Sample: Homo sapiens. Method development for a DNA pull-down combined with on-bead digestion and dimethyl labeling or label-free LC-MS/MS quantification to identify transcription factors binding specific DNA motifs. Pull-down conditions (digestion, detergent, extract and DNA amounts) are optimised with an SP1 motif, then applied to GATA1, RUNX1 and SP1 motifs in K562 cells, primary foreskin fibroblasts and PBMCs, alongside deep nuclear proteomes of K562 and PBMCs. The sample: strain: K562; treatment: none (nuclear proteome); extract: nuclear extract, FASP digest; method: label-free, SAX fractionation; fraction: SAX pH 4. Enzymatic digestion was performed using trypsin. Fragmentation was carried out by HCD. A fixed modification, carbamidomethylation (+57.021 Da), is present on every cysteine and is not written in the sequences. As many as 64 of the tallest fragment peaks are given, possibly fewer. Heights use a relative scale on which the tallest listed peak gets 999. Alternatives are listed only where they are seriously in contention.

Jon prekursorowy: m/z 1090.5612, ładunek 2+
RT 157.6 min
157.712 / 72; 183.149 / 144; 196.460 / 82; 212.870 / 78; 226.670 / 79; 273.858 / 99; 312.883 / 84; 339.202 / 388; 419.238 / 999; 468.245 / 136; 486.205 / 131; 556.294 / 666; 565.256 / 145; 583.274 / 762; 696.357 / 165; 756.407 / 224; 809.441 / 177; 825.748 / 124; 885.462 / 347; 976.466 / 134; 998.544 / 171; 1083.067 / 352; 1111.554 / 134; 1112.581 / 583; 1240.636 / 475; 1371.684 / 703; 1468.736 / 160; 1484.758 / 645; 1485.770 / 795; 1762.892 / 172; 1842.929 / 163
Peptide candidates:
1) PLQEDILMQNIETVHPFR (secure, 99%)
Modified residues: none; Formula: C97H154N26O29S; Precursor mass error: -0.8 ppm; Backbone bonds with an ion: 12 of 17; Source protein: PHD finger protein 3 (PHF3, Q92576); Protein positions: 1738-1755; Protein's organism: Homo sapiens; Observed mass: 2179.108 Da; Order not shown by the fragments: P1-Q3, T13-V14, P16-R18
Fragment ions: 419.24 y3 | 556.29 y4 | 756.41 y6 | 885.46 y7 | 998.54 y8 | 1112.58 y9 | 1240.64 y10 | 1371.68 y11 | 1484.76 y12 | 339.20 b3 | 468.25 b4 | 583.27 b5 | 696.36 b6 | 809.44 b7 | 565.26 b5-H2O | 183.15 a2 | 1485.77 y12 M+1